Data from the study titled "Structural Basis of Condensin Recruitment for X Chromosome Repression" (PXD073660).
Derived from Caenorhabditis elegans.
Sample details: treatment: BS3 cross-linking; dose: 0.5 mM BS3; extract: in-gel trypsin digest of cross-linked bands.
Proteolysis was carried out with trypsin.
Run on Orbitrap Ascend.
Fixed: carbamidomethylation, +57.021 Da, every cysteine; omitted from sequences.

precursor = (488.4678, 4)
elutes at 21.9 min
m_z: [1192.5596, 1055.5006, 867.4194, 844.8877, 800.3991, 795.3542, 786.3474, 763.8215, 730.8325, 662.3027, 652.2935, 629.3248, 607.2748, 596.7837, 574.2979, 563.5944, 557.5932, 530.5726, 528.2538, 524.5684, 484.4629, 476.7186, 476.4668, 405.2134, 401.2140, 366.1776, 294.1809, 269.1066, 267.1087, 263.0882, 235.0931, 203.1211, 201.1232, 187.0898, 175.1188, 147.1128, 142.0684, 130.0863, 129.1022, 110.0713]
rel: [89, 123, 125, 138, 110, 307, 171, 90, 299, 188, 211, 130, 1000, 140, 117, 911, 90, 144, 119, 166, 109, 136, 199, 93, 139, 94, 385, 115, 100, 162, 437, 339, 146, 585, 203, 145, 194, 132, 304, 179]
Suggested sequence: MMVEHMHSTSKNDEFK
Probability correct: 99%
Mods: none
Monoisotopic mass: 1949.8434 Da
Backbone bonds with an ion: 11 of 15
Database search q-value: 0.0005
Protein match: Condensin complex subunit 1 (dpy-28, Q9U2M1)
Location: 1377-1392
Observed mass: 1949.842 Da
Labelled peaks: 147.11 = y1+, 294.18 = y2+, 652.29 = y5+, 867.42 = y7+, 1055.50 = y9+, 528.25 = y9++, 1192.56 = y10+, 596.78 = y10++, 662.30 = y11++, 730.83 = y12++, 795.35 = y13++, 530.57 = y13+++, 844.89 = y14++, 563.59 = y14+++, 607.27 = y15+++, 263.09 = b2+, 129.10 = y1-H2O+, 130.09 = y1-NH3+, 405.21 = y3-H2O+, 786.35 = y13-H2O++, 235.09 = a2+, 267.11 = int EH, 269.11 = int HM, 366.18 = int VEH, 110.07 = imm. H